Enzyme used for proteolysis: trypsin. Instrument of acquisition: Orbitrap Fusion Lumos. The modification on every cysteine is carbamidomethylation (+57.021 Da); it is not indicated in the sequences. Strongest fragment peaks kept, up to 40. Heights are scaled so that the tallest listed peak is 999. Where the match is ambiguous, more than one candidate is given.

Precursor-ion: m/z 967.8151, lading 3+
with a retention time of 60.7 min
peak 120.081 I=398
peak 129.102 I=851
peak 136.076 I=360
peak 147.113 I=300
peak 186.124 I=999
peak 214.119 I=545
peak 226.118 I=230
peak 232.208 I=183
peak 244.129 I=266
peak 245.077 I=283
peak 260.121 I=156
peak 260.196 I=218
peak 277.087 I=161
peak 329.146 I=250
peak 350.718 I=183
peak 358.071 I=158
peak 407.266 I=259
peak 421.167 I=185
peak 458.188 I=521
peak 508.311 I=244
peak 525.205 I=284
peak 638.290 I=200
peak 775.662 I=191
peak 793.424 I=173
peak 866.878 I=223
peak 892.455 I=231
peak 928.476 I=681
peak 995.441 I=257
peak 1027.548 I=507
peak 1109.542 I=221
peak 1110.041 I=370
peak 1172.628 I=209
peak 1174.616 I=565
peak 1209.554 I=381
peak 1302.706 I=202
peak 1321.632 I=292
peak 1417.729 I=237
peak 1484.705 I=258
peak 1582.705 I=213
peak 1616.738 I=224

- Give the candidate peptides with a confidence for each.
  NVDEILHASNDLYDKFVSFGETFLK, probability 0.99

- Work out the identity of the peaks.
  - 147.113: y1+
- 260.196: y2+
- 407.266: y3+
- 508.311: y4+
- 928.476: y8+
- 1027.548: y9+
- 1174.616: y10+
- 1302.706: y11+
- 1417.729: y12+
- 1109.542: y19++
- 214.119: b2+
- 329.146: b3+
- 458.188: b4+
- 892.455: b8+
- 1321.632: b12+
- 1484.705: b13+
- 129.102: y1-H2O+
- 1582.705: b14-NH3+
- 186.124: a2+
- 244.129: int(DK)
- 245.077: int(DE)
- 120.081: immonium F
- 136.076: immonium Y
- 1110.041: y19++ M+1

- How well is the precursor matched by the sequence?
  The theoretical value, m/z 967.8150, yields a relative error of +0.1 ppm.

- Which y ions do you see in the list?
  y1, y2, y3, y4, y8, y9, y10, y11, y12 and y19.

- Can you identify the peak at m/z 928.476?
  That's y8+ at m/z 928.476, in other words the last 8 residues (SFGETFLK), charge 1+.